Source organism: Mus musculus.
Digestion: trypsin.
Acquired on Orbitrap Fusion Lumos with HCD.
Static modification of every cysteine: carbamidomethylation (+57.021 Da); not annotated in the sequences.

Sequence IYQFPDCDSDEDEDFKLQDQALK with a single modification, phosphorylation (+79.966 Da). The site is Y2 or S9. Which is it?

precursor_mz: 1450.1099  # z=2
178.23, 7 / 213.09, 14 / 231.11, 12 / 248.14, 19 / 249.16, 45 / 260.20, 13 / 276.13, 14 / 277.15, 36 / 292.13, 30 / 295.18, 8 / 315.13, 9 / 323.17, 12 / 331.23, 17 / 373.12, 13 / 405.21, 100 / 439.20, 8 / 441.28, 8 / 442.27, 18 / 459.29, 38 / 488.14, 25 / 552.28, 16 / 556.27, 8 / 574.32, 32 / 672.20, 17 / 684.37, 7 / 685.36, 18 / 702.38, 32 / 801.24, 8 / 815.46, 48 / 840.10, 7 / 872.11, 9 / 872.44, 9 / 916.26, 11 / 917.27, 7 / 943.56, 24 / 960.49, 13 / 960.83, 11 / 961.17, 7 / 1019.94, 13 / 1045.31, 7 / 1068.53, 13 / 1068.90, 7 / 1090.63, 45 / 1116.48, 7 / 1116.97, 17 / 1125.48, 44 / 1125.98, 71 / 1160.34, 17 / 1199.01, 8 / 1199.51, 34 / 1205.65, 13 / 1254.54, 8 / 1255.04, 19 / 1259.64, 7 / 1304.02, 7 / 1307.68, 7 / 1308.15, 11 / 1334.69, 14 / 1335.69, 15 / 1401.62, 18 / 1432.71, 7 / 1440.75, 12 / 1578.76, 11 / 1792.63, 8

Site = S9; peptide = IYQFPDCDS(ph)DEDEDFKLQDQALK. S9, not Y2, is consistent with b(2) at 277.15, b(3) at 405.21 and b(4) at 552.28.

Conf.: 99%
Annotation: 213.09 PD internal | 248.14 QF-CO internal | 249.16 a(2) | 260.20 y(2) | 276.13 QF internal | 277.15 b(2) | 292.13 YQ internal | 315.13 DQA internal | 331.23 y(3) | 373.12 PDC internal | 405.21 b(3) | 439.20 YQF internal | 441.28 y(4)-H2O | 442.27 y(4)-NH3 | 459.29 y(4) | 488.14 PDCD internal | 552.28 b(4) | 574.32 y(5) | 684.37 y(6)-H2O | 702.38 y(6) | 815.46 y(7) | 943.56 y(8) | 1090.63 y(9) | 1125.48 y(19)-H3PO4²⁺ | 1125.98 y(19)-H3PO4²⁺ iso1 | 1199.01 y(20)-H3PO4²⁺ | 1205.65 y(10) | 1334.69 y(11) | 1335.69 y(11) iso1 | 1578.76 y(13)